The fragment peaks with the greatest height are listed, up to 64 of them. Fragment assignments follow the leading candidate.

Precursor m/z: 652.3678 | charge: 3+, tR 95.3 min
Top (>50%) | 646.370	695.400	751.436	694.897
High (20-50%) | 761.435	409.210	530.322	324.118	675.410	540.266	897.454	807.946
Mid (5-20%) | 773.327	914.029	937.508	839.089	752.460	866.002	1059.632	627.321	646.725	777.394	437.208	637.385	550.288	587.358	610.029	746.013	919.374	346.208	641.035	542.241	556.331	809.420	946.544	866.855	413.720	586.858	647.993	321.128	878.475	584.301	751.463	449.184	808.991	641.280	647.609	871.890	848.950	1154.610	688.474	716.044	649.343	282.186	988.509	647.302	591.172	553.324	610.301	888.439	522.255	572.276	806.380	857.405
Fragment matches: 761.44 (y6), 946.54 (y7), 1059.63 (y8), 530.32 (y8++), 586.86 (y9++), 637.39 (y10++), 694.90 (y11++), 751.44 (y12++), 914.03 (y15++), 324.12 (b3-NH3), 437.21 (b4-NH3), 550.29 (b5-NH3), 878.48 (b8-H2O), 646.37 (p-H2O+++), 587.36 (y9++ 13C), 695.40 (y11++ 13C)
Putative IDs:
#1 QPDLIDTILK[+57.0215]SC[+57.0215]LLLR: very likely
Theoretical neutral mass: 1954.0921 Da
Precursor mass error: -5.4 ppm
Share of listed intensity explained: 46%
Bond coverage: 8 of 15
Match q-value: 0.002
Neutral mass: 1954.082 Da

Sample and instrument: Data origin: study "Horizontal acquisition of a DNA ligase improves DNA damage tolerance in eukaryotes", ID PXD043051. Sampled organism(s): Adineta vaga. The sample: material: whole animal soluble protein extract. The peptides result from digestion with trypsin. The instrument was timsTOF Pro.